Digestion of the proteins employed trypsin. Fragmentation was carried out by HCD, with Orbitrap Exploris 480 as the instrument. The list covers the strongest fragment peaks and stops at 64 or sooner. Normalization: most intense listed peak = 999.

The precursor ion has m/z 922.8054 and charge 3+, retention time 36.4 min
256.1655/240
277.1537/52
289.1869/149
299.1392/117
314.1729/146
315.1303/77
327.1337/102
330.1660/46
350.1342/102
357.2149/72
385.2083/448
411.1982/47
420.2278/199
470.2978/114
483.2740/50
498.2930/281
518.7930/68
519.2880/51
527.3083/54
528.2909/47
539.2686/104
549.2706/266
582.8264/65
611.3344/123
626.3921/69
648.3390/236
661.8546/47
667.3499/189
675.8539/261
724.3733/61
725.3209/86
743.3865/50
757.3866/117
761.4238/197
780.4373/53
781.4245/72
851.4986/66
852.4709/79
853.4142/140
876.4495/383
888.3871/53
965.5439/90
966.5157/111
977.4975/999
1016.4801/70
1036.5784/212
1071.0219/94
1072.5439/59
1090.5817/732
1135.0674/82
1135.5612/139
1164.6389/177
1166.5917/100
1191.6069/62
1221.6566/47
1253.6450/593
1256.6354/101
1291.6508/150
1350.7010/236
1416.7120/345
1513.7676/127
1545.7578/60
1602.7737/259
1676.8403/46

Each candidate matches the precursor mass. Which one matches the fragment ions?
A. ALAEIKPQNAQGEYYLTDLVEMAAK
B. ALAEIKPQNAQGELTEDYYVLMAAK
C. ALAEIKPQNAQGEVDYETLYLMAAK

Answer A: ALAEIKPQNAQGEYYLTDLVEMAAK. Matched b and y ions stand at 34 for A, 24 for B and 24 for C.

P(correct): 0.99
Fragment matches:
ion	m/z
b3	256.17
internal YL	277.15
y3	289.19
internal YY-CO	299.14
internal LAE	314.17
internal QGE	315.13
internal YY	327.13
internal LTD	330.17
internal GEY	350.13
a4	357.21
b4	385.21
internal PQNA	411.20
y4	420.23
a5	470.30
b9++	483.27
b5	498.29
b10++	518.79
y5	549.27
b11++	582.83
b12++	611.33
b6	626.39
y6	648.34
b13++	675.85
b14++	757.39
y7	761.42
b8	851.50
y8	876.45
b9	965.54
y9	977.50
b10	1036.58
y19++	1071.02
y10	1090.58
y20++	1135.07
y20++ isotope	1135.56
b11	1164.64
y21++	1191.61
b12	1221.66
y11	1253.65
y23++	1291.65
b13	1350.70
y12	1416.71
b14	1513.77
y13	1545.76
y14	1602.77
b15	1676.84